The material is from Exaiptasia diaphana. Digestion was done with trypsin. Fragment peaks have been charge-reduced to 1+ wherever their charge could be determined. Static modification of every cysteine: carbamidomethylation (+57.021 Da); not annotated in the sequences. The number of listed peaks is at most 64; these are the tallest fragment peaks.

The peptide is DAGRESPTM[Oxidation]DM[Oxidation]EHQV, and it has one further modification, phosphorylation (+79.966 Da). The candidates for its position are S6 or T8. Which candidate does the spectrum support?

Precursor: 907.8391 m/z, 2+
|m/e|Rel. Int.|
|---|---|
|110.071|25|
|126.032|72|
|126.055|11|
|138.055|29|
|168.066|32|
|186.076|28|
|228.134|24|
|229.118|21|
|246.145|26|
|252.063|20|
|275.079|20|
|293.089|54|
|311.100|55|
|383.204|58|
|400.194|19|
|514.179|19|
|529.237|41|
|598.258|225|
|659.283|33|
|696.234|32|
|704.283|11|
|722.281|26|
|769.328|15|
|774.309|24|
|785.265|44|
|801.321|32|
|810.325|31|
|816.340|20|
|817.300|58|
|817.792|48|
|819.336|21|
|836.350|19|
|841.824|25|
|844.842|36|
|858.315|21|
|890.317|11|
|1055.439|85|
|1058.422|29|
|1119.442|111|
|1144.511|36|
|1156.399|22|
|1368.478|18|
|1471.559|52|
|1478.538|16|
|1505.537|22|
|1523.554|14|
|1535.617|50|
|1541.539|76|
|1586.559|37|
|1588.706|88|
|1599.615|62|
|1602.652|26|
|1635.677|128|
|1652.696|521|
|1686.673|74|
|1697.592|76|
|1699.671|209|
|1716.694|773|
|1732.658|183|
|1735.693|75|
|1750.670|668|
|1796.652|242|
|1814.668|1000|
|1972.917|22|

Judged by b6 at 696.234 and y9 at 1119.442, the fit is to S6 and not to T8. The site is S6, that is, DAGRES[Phospho]PTM[Oxidation]DM[Oxidation]EHQV.

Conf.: almost certain, 99%
Peak labels: [(1814.668, "precursor"), (598.258, "b6-H3PO4"), (1119.442, "y9"), (1055.439, "y9-CH4SO"), (1697.592, "b14"), (1599.615, "b14-H3PO4"), (383.204, "y3"), (1471.559, "b13-H3PO4"), (785.265, "b13++"), (529.237, "b5"), (659.283, "y5"), (696.234, "b6"), (1058.422, "b10-H3PO4"), (246.145, "y2"), (110.071, "imm H"), (774.309, "y6"), (228.134, "y2-H2O"), (1156.399, "b10"), (1505.537, "b13-CH4SO"), (229.118, "y2-NH3"), (400.194, "b4"), (1368.478, "b12-CH4SO")]